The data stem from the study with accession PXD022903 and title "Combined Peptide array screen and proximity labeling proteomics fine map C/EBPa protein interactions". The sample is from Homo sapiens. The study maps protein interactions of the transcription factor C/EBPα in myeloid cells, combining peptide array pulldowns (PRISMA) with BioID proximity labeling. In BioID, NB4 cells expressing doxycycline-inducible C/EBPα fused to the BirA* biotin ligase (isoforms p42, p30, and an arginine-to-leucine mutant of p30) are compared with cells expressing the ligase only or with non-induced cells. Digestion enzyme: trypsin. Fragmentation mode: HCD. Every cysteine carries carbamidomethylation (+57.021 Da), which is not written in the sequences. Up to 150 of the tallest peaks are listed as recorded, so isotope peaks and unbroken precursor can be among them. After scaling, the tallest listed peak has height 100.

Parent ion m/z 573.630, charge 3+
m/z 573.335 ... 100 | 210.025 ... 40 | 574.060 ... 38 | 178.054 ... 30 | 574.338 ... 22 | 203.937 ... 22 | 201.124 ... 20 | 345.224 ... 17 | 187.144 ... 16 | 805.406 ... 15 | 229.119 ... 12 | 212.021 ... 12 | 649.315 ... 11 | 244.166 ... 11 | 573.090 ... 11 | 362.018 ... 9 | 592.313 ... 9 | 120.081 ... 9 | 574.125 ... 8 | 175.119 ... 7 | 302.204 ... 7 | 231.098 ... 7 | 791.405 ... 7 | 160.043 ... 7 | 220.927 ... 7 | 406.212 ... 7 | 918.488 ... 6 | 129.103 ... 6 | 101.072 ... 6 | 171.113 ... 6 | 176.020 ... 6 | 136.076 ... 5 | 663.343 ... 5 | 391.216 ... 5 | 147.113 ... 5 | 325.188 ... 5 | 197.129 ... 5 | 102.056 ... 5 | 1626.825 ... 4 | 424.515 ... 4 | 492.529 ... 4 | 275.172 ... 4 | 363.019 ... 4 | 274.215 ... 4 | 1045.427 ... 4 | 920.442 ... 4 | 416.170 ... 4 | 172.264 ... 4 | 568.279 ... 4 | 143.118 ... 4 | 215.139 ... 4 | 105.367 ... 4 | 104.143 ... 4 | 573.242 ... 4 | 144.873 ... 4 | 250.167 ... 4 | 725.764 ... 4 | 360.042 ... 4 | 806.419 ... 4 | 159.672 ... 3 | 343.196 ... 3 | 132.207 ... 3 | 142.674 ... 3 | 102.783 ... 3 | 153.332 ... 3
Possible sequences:
1. TIQQNITEQASVMQK (confidence 99%)
Modifications: none | Calculated mass: 1717.8669 Da | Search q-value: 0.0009 | From protein: Deubiquitinating protein VCPIP1 (VCPIP1, Q96JH7) | Measured neutral mass: 1717.868 Da | Stretches of unproven order: T1-I2, Q4-T7, S11-V12
Fragment annotation: 101.07 -> imm Q; 102.06 -> imm E; 129.10 -> y1-18; 147.11 -> y1; 187.14 -> a2; 197.13 -> b2-18; 215.14 -> b2; 275.17 -> y2; 325.19 -> b3-18; 343.20 -> b3; 406.21 -> y3; 568.28 -> b5-17; 592.31 -> y5; 663.34 -> y6; 791.41 -> y7; 920.44 -> y8